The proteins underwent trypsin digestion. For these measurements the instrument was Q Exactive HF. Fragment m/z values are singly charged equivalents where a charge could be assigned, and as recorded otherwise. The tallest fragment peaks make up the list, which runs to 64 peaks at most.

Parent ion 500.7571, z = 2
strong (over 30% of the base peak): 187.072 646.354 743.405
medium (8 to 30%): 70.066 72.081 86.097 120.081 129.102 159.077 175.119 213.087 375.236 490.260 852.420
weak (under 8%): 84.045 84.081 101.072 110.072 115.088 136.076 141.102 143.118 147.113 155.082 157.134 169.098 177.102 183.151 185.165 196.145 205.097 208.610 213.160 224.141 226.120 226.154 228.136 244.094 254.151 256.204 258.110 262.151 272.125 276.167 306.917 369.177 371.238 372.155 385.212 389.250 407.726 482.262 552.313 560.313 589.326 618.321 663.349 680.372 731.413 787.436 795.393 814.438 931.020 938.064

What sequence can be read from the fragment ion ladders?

The uncharged mass of the precursor at m/z 500.7571 (2+) is 999.500 Da.

Start at 19.018 (water plus a proton) and follow the y series from the C-terminus:
y1 175.119: +156.101 = R
y2 262.151: +87.032 = S
y3 375.236: +113.085 = L/I
y4 490.260: +115.024 = D
y5 589.326: +99.066 = V
y6 646.354: +57.028 = G
y7 743.405: +97.051 = P
y8 814.438: +71.033 = A
Final y -> MH+: 186.07 = maybe W, or A + D, or E + G; order not shown

Here is the b series, read from the N-terminus and starting from a proton (1.007):
b ion 187.072: +186.065 = maybe W, or A + D, or E + G; order not shown
b ion 258.110: +71.038 = A

Putting the steps together: [186.065 Da]APGVDLSR. This is not a full sequence. Read L as L or I.

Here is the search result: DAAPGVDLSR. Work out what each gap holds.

186.065 = DA (calculated 186.064)
Its calculated mass is 999.499 Da, and the precursor gives 999.500.

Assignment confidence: confident, 99%
Ion assignments:
mz,ion
743.41,y7
187.07,b2
646.35,y6
159.08,a2
70.07,imm(P)
490.26,y4
86.10,imm(L/I)
375.24,y3
175.12,y1
72.08,imm(V)
155.08,int PG
589.33,y5
262.15,y2
258.11,b3
254.15,int PGV
272.13,int GVD
407.73,y8^2
141.10,int AP-28
814.44,y8
369.18,int PGVD
169.10,int AP
226.12,int APG
482.26,int PGVDL